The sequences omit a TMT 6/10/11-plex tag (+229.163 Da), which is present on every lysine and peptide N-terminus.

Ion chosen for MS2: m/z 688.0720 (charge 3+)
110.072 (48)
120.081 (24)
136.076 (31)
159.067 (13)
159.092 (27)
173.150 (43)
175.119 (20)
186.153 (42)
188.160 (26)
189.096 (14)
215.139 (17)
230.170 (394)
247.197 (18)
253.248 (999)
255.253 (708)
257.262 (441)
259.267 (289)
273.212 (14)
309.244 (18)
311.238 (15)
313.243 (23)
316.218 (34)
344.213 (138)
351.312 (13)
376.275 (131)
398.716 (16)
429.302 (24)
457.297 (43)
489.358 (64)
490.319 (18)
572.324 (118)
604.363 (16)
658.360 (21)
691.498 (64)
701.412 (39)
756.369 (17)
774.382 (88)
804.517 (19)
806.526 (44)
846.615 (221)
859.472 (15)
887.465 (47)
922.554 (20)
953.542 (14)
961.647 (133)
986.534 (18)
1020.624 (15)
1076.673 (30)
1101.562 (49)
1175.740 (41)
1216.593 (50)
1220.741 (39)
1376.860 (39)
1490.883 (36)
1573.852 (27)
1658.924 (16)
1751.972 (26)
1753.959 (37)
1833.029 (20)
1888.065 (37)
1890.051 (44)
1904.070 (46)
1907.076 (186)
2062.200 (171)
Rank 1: NLDDSIVDDKLK
Conf.: almost certain
Modified residues: only the fixed ones; Formula: C82[13C]12H159N18[15N]3O29; Calculated mass: 2061.1926 Da; Precursor error: +0.8 ppm; Bonds covered: 10 of 11; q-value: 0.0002; Source protein: Polyadenylate-binding protein (KIW84_073253, A0A9D4VN47); Species: Pisum sativum; Measured neutral mass: 2061.194 Da; Residues whose order the peaks leave open: D4-S5
Annotated peaks:
ion	m/z
whole tag	230.17
a1+	316.22
b1+	344.21
y1+	376.28
a2+	429.30
b2+	457.30
y2+	489.36
b3+	572.32
b5-H2O+	756.37
b5+	774.38
y3+	846.62
a6+	859.47
b6+	887.47
y4+	961.65
b7+	986.53
y5+	1076.67
b8+	1101.56
y6+	1175.74
b9+	1216.59
y9+	1490.88
b10+	1573.85
parent+	2062.20

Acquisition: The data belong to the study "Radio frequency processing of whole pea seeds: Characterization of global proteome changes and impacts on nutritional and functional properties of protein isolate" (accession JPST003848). Sampled organism(s): Lathyrus oleraceus subsp. oleraceus. For digestion, trypsin was used. The data come from Q Exactive.